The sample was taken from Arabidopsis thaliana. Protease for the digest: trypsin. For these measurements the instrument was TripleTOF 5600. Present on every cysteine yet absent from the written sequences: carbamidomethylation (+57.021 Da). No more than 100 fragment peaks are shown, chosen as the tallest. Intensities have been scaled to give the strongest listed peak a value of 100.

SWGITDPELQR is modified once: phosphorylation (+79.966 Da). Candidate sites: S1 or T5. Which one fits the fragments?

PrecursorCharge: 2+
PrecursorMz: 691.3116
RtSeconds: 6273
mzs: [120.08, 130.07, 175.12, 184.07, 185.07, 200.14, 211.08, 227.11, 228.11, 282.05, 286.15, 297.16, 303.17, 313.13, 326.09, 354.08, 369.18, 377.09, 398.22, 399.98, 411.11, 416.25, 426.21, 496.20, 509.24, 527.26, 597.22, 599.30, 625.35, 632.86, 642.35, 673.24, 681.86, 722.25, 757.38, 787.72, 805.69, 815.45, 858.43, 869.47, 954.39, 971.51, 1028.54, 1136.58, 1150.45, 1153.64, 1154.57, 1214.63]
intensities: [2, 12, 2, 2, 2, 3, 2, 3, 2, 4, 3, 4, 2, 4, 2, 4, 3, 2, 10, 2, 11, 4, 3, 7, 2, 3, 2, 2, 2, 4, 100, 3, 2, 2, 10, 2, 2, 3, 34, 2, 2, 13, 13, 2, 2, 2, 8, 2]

Agreement with y7 at 858.43, y8 at 971.51 and y9 at 1028.54 is found for S1 but not for T5. With the modification at S1, the peptide reads S(+79.97)WGITDPELQR.

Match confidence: 99%
Fragment annotation: 175.12 (y1), 303.17 (y2), 416.25 (y3), 642.35 (y5), 757.38 (y6), 858.43 (y7), 971.51 (y8), 1028.54 (y9), 1214.63 (y10), 354.08 (b2), 411.11 (b3), 286.15 (y2-NH3), 599.30 (y10-NH3++), 313.13 (b3-H3PO4), 426.21 (b4-H3PO4), 527.26 (b5-H3PO4), 722.25 (b6-H2O), 326.09 (a2)